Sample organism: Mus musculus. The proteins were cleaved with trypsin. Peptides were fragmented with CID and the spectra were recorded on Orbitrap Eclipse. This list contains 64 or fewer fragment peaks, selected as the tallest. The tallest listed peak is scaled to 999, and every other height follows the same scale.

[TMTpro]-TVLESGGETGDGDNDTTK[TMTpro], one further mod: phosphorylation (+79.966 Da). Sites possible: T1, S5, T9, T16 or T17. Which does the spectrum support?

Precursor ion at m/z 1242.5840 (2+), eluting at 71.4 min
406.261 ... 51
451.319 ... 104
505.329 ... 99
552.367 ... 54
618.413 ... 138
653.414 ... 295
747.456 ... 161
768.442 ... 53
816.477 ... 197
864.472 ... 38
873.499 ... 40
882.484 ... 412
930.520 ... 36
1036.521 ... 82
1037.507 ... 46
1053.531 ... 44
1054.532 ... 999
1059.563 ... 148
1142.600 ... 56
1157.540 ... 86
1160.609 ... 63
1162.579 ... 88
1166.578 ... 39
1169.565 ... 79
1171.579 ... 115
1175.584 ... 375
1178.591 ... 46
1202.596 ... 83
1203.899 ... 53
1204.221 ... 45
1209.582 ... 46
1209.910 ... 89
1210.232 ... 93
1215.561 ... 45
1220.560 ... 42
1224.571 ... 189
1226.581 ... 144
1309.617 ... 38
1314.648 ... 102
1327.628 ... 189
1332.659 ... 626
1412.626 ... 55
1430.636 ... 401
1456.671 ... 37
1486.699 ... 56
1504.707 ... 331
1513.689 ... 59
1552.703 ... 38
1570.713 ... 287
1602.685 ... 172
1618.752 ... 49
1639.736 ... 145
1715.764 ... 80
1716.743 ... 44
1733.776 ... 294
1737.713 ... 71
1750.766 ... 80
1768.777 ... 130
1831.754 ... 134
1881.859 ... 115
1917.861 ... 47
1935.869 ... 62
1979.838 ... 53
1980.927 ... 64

The ion evidence from b2 at 505.329, b3 at 618.413 and b4 at 747.456 matches a modified S5 and not a modification on T1. The assignment to S5 agrees with b8 at 1157.540, y10 at 1327.628 and y13 at 1570.713, while the assignment to T9 does not. Take y5 at 882.484, y7 at 1054.532 and b11 at 1430.636: this evidence fits S5 and not T16. The modification sits at S5, so the peptide is [TMTpro]-TVLES[Phospho]GGETGDGDNDTTK[TMTpro].

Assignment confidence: firm, 99%
Explained peaks:
451.32: y1
552.37: y2
653.41: y3
768.44: y4
882.48: y5
1054.53: y7
1169.57: y8
1226.58: y9
1327.63: y10
1456.67: y11
1513.69: y12
1570.71: y13
1737.71: y14
1979.84: y16
406.26: b1
505.33: b2
618.41: b3
747.46: b4
1157.54: b8
1430.64: b11
1602.69: b13
1831.75: b15
864.47: y5-H2O
1036.52: y7-H2O
1037.51: y7-NH3
1309.62: y10-H2O
1552.70: y13-H2O
1639.74: y14-H3PO4
1768.78: y15-H3PO4
1881.86: y16-H3PO4
1980.93: y17-H3PO4
816.48: b5-H3PO4
873.50: b6-H3PO4
930.52: b7-H3PO4
1059.56: b8-H3PO4
1160.61: b9-H3PO4
1332.66: b11-H3PO4
1412.63: b11-H2O
1504.71: b13-H3PO4
1618.75: b14-H3PO4
1733.78: b15-H3PO4
1935.87: b17-H3PO4